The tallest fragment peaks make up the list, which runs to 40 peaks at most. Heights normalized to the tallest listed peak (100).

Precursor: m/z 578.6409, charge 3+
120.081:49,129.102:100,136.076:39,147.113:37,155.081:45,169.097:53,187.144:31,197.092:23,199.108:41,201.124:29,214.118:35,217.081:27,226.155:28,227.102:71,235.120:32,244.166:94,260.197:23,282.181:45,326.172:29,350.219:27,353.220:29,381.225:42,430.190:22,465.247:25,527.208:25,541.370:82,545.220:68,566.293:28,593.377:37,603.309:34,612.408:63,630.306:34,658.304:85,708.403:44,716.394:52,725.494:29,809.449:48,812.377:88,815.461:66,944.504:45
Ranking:
1) KGDEDIPGLTDIVHPK 99%
PTMs: none; Molecular formula: C76H124N20O26; Calculated monoisotopic mass: 1732.8996 Da; Explained intensity: 49%; Bonds covered: 10 of 15; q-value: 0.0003; Neutral mass: 1732.901 Da
Fragment ions: 129.102 = y1-H2O+ | 147.113 = y1+ | 169.097 = b2-NH3+ | 226.155 = y2-H2O+ | 244.166 = y2+ | 326.172 = internal DIP | 350.219 = internal IVH | 381.225 = y3+ | 430.190 = b4+ | 465.247 = internal DIVH | 527.208 = b5-H2O+ | 545.220 = b5+ | 593.377 = y5+ | 630.306 = a6+ | 658.304 = b6+ | 708.403 = y6+ | 809.449 = y7+ | 812.377 = b8+

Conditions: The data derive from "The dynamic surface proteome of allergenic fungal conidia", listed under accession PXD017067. Experimental condition: organism: Alternaria alternata; material: resting conidia. The enzyme used for digestion was trypsin. What were the spectra measured on? Q Exactive.